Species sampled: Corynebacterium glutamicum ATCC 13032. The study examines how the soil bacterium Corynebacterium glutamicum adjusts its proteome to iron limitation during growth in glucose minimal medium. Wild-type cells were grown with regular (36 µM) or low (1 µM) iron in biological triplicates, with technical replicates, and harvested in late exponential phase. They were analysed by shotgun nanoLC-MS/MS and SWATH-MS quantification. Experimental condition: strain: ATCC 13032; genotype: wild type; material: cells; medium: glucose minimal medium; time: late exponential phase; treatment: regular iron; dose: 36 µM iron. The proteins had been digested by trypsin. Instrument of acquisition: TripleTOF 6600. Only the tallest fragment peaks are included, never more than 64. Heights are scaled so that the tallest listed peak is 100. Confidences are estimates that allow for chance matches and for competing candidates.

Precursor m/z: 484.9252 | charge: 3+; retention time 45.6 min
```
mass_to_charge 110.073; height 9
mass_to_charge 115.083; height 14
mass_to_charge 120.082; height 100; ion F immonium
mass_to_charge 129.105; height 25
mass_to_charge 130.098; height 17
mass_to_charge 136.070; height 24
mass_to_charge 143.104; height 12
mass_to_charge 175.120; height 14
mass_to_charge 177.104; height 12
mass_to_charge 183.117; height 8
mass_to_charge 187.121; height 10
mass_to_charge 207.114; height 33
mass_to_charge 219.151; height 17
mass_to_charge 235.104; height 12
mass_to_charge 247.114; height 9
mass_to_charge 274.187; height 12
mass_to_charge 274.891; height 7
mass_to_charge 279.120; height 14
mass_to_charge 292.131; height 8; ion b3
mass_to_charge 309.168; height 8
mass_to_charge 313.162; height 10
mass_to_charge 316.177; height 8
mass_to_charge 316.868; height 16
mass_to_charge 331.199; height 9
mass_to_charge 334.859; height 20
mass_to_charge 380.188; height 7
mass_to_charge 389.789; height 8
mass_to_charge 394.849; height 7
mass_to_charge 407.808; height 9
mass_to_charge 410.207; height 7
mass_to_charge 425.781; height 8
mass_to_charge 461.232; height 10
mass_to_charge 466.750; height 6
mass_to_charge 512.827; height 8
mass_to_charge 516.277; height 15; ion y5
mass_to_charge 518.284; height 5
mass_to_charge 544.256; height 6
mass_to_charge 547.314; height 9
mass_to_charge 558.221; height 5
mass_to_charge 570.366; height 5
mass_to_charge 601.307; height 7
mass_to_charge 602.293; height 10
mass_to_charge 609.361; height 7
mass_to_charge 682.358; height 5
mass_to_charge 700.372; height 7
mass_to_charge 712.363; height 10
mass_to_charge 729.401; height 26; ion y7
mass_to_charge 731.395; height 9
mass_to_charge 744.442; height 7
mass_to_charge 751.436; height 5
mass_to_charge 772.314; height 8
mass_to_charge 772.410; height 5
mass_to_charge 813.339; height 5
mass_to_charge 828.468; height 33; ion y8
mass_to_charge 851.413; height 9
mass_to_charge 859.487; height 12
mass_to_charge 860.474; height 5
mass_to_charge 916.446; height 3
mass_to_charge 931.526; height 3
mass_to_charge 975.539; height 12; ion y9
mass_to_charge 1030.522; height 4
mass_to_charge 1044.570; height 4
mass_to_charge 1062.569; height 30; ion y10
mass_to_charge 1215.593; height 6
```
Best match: SGFVSFVGRPNTGK (confidence 90%)
Modifications: none
Molecular formula: C65H101N19O19
Calculated monoisotopic mass: 1451.7521 Da
Matched intensity: 29%
From protein: GTPase Era (era, Q8NNB9)
Position in protein: 12-25
Order taken from the database: S1-F3, G8-R9, P10-K14